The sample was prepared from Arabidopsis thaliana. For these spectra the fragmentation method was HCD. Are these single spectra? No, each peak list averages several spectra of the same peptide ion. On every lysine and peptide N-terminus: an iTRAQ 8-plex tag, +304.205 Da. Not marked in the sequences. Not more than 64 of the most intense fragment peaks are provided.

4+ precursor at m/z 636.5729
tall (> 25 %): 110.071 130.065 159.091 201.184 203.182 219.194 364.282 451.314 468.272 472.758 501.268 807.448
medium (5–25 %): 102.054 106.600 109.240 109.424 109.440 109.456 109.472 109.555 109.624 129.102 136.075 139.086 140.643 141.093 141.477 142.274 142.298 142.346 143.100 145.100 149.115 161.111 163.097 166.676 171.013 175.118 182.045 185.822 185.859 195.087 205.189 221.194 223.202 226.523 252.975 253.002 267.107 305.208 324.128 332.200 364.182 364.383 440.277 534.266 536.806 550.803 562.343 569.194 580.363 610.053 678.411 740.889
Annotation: 451.314 -> y1, 580.363 -> y2, 468.272 -> b1, 678.411 -> b3, 807.448 -> b4, 472.758 -> b5++, 501.268 -> b6++, 550.803 -> b7++, 562.343 -> y2-H2O, 440.277 -> a1, 195.087 -> int. HG, 267.107 -> int. EH, 324.128 -> int. EHG, 534.266 -> int. PIEHG, 102.054 -> immonium E, 110.071 -> immonium H, 136.075 -> immonium Y, 159.091 -> immonium W, 305.208 -> tag ion
Interpretation: YPIEHGVVSNWDDM(+15.99)EK
ID confidence: 0.70
Next best: YPIEHGVVSNW(+15.99)DDMEK, probability 0.25